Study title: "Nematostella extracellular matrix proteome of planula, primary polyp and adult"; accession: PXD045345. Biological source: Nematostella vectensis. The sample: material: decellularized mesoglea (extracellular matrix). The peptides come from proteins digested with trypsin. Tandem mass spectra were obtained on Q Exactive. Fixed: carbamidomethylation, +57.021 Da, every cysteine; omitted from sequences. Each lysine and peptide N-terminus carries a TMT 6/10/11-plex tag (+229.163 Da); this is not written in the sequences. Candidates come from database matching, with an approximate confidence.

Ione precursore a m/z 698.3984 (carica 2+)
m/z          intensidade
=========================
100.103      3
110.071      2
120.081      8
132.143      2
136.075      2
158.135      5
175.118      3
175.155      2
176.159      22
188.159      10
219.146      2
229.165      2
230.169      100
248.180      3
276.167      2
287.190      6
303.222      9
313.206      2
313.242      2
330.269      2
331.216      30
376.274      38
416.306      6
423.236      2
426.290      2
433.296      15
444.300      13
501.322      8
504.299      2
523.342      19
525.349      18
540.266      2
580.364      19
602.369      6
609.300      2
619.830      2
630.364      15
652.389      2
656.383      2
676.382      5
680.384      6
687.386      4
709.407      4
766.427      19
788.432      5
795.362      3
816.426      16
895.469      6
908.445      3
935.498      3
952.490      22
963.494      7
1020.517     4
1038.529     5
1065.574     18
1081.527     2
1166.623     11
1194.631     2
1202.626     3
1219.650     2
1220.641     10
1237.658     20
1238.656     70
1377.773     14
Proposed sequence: TLGEGEFGK
Posterior probability: 99%
Mass error: +0.8 ppm
Protein: receptor protein-tyrosine kinase (NEMVEDRAFT_v1g1620, A7SZN9)
Taxon: Nematostella vectensis
Annotated peaks: 120.081 is imm. F; 230.169 is tag ion; 303.222 is a1; 331.216 is b1; 376.274 is y1; 416.306 is a2; 426.290 is b2-H2O; 433.296 is y2; 444.300 is b2; 501.322 is b3; 580.364 is y3; 602.369 is a4; 630.364 is b4; 687.386 is b5; 709.407 is y4; 766.427 is y5; 788.432 is a6; 816.426 is b6; 895.469 is y6; 935.498 is a7; 952.490 is y7; 963.494 is b7; 1020.517 is b8; 1065.574 is y8